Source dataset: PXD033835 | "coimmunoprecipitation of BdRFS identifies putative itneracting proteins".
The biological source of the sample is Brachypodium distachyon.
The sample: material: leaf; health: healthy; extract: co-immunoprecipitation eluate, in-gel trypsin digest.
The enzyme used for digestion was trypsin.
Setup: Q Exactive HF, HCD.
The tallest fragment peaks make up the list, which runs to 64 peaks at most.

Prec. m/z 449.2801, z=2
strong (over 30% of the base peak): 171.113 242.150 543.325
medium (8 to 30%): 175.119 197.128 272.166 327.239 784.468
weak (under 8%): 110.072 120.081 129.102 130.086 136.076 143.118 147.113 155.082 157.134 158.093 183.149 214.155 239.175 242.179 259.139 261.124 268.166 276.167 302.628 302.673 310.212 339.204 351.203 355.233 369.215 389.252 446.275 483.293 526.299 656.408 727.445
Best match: LGALPGLTR
ID confidence: very strong
PTMs: none; Formula: C40H72N12O11; Precursor mass error: +1.4 ppm; Intensity explained: 86%; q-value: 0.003; From protein: Small ribosomal subunit protein uS4c (rps4, B3TN53); Location: 15-23; Observed mass: 896.546 Da; Residues whose order the peaks leave open: none
Interpreted peaks: 143.118 a2+ | 155.082 internal PG | 158.093 y1-NH3+ | 171.113 b2+ | 175.119 y1+ | 214.155 a3+ | 242.150 b3+ | 259.139 y2-NH3+ | 268.166 internal LPG | 272.166 y5++ | 276.167 y2+ | 327.239 a4+ | 339.204 internal GALP | 355.233 b4+ | 369.215 internal PGLT | 389.252 y3+ | 446.275 y4+ | 526.299 y5-NH3+ | 543.325 y5+ | 656.408 y6+ | 727.445 y7+ | 784.468 y8+